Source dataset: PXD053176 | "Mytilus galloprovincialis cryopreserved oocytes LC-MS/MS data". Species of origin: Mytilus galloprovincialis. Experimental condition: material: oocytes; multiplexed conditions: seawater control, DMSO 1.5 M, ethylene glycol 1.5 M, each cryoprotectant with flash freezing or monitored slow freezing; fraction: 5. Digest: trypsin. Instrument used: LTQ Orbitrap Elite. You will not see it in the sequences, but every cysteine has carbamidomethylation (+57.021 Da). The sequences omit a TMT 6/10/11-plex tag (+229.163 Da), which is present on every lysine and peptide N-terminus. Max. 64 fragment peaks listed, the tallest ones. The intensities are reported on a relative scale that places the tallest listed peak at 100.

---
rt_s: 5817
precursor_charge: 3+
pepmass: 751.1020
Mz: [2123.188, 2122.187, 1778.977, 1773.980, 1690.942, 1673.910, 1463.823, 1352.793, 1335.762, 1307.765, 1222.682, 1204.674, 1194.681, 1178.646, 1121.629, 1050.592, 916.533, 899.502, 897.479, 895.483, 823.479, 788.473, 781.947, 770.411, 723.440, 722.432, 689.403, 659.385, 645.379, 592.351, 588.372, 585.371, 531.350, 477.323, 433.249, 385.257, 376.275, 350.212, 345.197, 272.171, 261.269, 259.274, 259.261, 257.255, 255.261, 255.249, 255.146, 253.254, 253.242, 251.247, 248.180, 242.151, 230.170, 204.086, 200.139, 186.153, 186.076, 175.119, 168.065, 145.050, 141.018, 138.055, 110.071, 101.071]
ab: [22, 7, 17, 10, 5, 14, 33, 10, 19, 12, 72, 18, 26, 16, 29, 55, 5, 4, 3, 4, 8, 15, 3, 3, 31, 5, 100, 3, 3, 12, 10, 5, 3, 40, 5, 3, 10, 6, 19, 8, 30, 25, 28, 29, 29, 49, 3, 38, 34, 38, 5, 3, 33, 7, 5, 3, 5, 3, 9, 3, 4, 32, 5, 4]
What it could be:
- YKGQDATIQVPDTK (confidence 0.99)
PTMs: only the fixed ones
Chemical formula: C92[13C]12H170N21[15N]3O30
Theoretical neutral mass: 2250.2828 Da
Precursor error: +0.6 ppm
Explained intensity: 45%
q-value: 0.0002
Protein: TNFR-Cys domain-containing protein (MGAL_10B021341, A0A8B6CPZ4)
Protein's organism: Mytilus galloprovincialis
Measured neutral mass: 2250.284 Da
Order not fixed by the main ion series: Y1-D5
Peak annotations:
- Imm-Q, 101.07
- whole tag, 230.17
- y1, 376.28
- y2, 477.32
- y3, 592.35
- b8-H2O++, 659.39
- y4, 689.40
- b10++, 781.95
- y5, 788.47
- y6-NH3, 899.50
- y6, 916.53
- b5, 1050.59
- b6, 1121.63
- a7, 1194.68
- b7-H2O, 1204.67
- b7, 1222.68
- a8, 1307.77
- b8, 1335.76
- b9, 1463.82